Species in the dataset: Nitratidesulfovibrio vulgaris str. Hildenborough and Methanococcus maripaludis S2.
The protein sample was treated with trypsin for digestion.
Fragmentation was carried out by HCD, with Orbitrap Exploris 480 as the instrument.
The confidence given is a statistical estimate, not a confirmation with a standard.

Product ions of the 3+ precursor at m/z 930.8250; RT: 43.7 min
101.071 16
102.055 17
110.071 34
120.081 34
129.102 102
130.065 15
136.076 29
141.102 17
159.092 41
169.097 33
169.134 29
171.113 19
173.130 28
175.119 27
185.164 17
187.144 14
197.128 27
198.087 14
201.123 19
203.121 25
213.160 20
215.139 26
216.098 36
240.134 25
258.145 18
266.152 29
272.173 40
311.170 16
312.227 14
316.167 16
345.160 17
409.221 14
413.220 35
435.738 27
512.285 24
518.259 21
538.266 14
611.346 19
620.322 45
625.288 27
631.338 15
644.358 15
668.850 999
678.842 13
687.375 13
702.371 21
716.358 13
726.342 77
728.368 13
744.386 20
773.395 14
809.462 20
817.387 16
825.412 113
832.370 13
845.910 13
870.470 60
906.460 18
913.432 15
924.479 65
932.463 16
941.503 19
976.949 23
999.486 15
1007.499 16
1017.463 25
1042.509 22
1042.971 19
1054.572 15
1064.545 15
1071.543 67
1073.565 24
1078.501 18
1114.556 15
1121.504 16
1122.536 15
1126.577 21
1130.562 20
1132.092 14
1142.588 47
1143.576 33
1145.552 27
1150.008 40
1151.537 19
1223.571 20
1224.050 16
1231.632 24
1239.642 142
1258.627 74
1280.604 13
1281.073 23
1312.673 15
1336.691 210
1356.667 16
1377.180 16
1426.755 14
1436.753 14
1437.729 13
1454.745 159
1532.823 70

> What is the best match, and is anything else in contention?
GASLGEMWNAKLPVPPAFVVTSEAYR
Chance of being right: 90%

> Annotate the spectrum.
{"668.850": "y12++", "1336.691": "y12", "1454.745": "b14", "1239.642": "y11", "825.412": "y7", "726.342": "y6", "1258.627": "b12", "1532.823": "y14", "1071.543": "y9", "924.479": "y8", "1142.588": "y10", "620.322": "y11++", "159.092": "immonium W", "216.098": "b3", "413.220": "internal-PPAF", "120.081": "immonium F", "169.097": "internal-PA", "266.152": "internal-PPA", "136.076": "immonium Y", "169.134": "internal-PV-CO", "173.130": "internal-SL-CO", "175.119": "y1", "197.128": "internal-PV", "1145.552": "b11", "625.288": "y5", "240.134": "internal-SLG-H2O", "1231.632": "y22++", "512.285": "internal-PPAFV", "201.123": "internal-SL", "171.113": "internal-LG", "258.145": "internal-SLG", "906.460": "y8-H2O", "141.102": "internal-PA-CO", "102.055": "immonium E", "101.071": "a2", "316.167": "internal-PAF", "311.170": "b4-H2O", "409.221": "y3", "1426.755": "a14", "198.087": "b3-H2O", "538.266": "y4", "1436.753": "b14-H2O", "832.370": "b8", "1437.729": "b14-NH3"}

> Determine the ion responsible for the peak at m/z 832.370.
The peak at m/z 832.370 belongs to b8, i.e. the first 8 residues (GASLGEMW), charge 1+.

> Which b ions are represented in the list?
b3, b8, b11, b12 and b14.

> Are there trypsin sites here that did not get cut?
1 left uncut: after K11.

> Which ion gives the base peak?
What appears at m/z 668.850 is y12++, namely the last 12 residues (PPAFVVTSEAYR), charge 2+.